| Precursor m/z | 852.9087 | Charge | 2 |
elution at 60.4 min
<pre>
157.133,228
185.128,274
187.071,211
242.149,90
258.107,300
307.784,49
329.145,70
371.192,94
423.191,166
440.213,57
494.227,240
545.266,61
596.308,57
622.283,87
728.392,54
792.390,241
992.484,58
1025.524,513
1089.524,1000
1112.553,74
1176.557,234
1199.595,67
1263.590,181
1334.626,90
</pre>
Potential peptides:
- ALGEASSPAEGLQAM(ox)EK, confident
Modifications: oxidation on M15 | Calculated monoisotopic mass: 1703.8036 Da | Matched intensity: 94% | Protein: Uncharacterized protein (CHLRE_12g528700v5, A0A2K3D4M6) | Taxon: Chlamydomonas reinhardtii | Order not shown by the fragments: A1-L2, P8-E10, G11-L12, M15-K17
Labelled peaks: 157.133 = a2, 185.128 = b2, 187.071 = internal GE, 242.149 = b3, 258.107 = internal GEA, 371.192 = b4, 423.191 = y3, 494.227 = y4, 545.266 = y10(2+), 622.283 = y5, 728.392 = y7-CH4SO, 792.390 = y7, 1025.524 = y10-CH4SO, 1089.524 = y10, 1112.553 = y11-CH4SO, 1176.557 = y11, 1199.595 = y12-CH4SO, 1263.590 = y12, 1334.626 = y13

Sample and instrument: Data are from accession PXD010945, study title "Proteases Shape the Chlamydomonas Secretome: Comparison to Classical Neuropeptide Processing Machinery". This sample is of Chlamydomonas reinhardtii origin. Sample details: material: soluble secretome of mating gametes; extract: SDS-PAGE gel slice, tryptic digest. Proteolytic enzyme: trypsin. MS/MS acquired on Orbitrap Fusion.